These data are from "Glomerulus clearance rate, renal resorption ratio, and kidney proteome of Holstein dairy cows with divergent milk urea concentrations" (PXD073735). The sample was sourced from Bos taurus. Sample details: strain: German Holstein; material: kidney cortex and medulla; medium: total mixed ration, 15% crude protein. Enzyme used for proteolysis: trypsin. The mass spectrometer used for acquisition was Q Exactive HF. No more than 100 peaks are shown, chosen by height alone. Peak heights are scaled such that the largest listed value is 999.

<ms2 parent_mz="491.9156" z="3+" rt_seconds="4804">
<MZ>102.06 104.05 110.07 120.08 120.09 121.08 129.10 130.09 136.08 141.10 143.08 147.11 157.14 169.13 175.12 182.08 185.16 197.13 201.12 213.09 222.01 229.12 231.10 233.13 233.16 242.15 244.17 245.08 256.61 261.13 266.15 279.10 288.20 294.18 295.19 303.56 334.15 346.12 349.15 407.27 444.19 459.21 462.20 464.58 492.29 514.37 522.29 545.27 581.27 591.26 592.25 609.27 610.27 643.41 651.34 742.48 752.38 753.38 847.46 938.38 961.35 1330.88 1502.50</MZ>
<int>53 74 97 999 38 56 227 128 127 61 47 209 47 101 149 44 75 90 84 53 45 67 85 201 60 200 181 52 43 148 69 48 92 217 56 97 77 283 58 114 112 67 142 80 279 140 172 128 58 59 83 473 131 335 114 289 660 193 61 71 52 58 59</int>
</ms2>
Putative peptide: M[+15.9949]LSNFLTEDLFK
Assignment confidence: 0.99
PTMs: oxidation on M1 | Theoretical neutral mass: 1472.7221 Da | Precursor error: +1.9 ppm | Matched intensity: 65% | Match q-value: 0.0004 | Residues the ladder does not order: M1-L2, S3-N4
Fragment ions: 147.11 y1 | 294.18 y2 | 407.27 y3 | 522.29 y4 | 651.34 y5 | 752.38 y6 | 261.13 b2 | 462.20 b4 | 609.27 b5 | 129.10 y1-H2O | 130.09 y1-NH3 | 847.46 y7-H2O | 197.13 b2-CH4SO | 444.19 b4-H2O | 545.27 b5-CH4SO | 591.26 b5-H2O | 592.25 b5-NH3 | 233.13 a2 | 581.27 a5 | 201.12 int. LS | 213.09 int. TE-H2O | 229.12 int. DL | 231.10 int. TE | 245.08 int. ED | 346.12 int. TED | 349.15 int. SNF | 459.21 int. LTED | 102.06 imm(E) | 104.05 imm(M) | 120.08 imm(F) | 121.08 imm(F) 13C | 295.19 y2 13C | 610.27 b5 13C | 753.38 y6 13C
Probable second peptide in the scan: AGLVELLLR, charge 2, m/z 492.32; its peaks: 175.12 y1 | 242.15 b3 | 288.20 y2 | 514.37 y4 | 643.41 y5 | 742.48 y6